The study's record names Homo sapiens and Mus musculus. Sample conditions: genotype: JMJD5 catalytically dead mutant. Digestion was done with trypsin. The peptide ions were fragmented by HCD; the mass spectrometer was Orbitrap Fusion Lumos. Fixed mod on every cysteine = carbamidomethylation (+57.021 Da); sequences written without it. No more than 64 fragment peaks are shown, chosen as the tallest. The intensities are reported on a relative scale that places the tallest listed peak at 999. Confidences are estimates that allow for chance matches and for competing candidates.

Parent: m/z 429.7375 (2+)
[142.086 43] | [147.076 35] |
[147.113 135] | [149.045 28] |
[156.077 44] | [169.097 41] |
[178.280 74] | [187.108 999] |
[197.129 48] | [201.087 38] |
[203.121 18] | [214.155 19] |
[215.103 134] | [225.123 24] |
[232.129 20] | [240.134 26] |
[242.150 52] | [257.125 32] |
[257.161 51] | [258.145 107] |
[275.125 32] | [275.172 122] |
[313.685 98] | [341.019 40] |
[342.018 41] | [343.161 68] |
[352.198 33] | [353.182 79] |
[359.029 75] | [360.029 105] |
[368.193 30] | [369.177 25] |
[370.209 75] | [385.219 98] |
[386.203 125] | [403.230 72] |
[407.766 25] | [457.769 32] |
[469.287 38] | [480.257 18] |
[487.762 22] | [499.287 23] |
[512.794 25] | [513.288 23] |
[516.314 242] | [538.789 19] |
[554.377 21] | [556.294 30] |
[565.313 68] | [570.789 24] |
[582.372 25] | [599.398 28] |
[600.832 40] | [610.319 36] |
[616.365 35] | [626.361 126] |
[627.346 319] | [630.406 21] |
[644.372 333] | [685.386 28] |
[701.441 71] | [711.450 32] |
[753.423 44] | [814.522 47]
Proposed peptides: {"DVQLQQK": "98%"}
Precursor error: -0.3 ppm; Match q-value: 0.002; Neutral mass: 857.460 Da
Fragment ions:
[142.086 43] (none) | [147.076 35] (none) |
[147.113 135] (y1) | [149.045 28] (none) |
[156.077 44] (none) | [169.097 41] (none) |
[178.280 74] (none) | [187.108 999] (a2) |
[197.129 48] (none) | [201.087 38] (none) |
[203.121 18] (none) | [214.155 19] (internal QL-CO) |
[215.103 134] (b2) | [225.123 24] (none) |
[232.129 20] (none) | [240.134 26] (none) |
[242.150 52] (internal QL) | [257.125 32] (internal QQ) |
[257.161 51] (y2-H2O) | [258.145 107] (y2-NH3) |
[275.125 32] (none) | [275.172 122] (y2) |
[313.685 98] (none) | [341.019 40] (none) |
[342.018 41] (none) | [343.161 68] (b3) |
[352.198 33] (none) | [353.182 79] (none) |
[359.029 75] (none) | [360.029 105] (none) |
[368.193 30] (none) | [369.177 25] (none) |
[370.209 75] (internal QLQ) | [385.219 98] (y3-H2O) |
[386.203 125] (y3-NH3) | [403.230 72] (y3) |
[407.766 25] (none) | [457.769 32] (none) |
[469.287 38] (none) | [480.257 18] (none) |
[487.762 22] (none) | [499.287 23] (y4-NH3) |
[512.794 25] (none) | [513.288 23] (none) |
[516.314 242] (y4) | [538.789 19] (none) |
[554.377 21] (none) | [556.294 30] (none) |
[565.313 68] (none) | [570.789 24] (none) |
[582.372 25] (none) | [599.398 28] (none) |
[600.832 40] (none) | [610.319 36] (none) |
[616.365 35] (none) | [626.361 126] (none) |
[627.346 319] (y5-NH3) | [630.406 21] (none) |
[644.372 333] (y5) | [685.386 28] (none) |
[701.441 71] (none) | [711.450 32] (none) |
[753.423 44] (none) | [814.522 47] (none)